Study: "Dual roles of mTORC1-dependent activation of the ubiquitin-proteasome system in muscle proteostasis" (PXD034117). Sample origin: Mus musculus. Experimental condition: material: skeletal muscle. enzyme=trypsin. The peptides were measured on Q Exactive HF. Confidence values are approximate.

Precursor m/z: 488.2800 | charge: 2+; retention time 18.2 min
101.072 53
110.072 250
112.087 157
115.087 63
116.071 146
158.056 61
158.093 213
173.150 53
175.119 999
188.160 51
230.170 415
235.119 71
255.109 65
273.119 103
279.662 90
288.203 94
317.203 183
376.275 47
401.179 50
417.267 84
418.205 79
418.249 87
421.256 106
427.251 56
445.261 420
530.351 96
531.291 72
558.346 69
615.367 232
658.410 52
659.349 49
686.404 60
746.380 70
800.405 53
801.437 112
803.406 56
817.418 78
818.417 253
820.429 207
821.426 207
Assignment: [TMT6plex]-SQIGADR
Confidence: 90%
Modified residues: a TMT 6/10/11-plex tag on the N-terminus
Chemical formula: C37[13C]4H71N12[15N]O14
Matched intensity: 63%
Cleavages seen: 6 of 6
Species: Mus musculus
Precursor neutral mass: 974.545 Da
Fragment ions: 175.119 (y(1)) | 418.205 (y(4)) | 531.291 (y(5)) | 659.349 (y(6)) | 317.203 (b(1)) | 445.261 (b(2)) | 558.346 (b(3)) | 615.367 (b(4)) | 686.404 (b(5)) | 801.437 (b(6)) | 158.093 (y(1)-NH3) | 273.119 (y(2)-NH3) | 401.179 (y(4)-NH3) | 427.251 (b(2)-H2O) | 417.267 (a(2)) | 530.351 (a(3)) | 658.410 (a(5)) | 101.072 (immonium Q) | 112.087 (immonium R-NH3) | 230.170 (intact tag)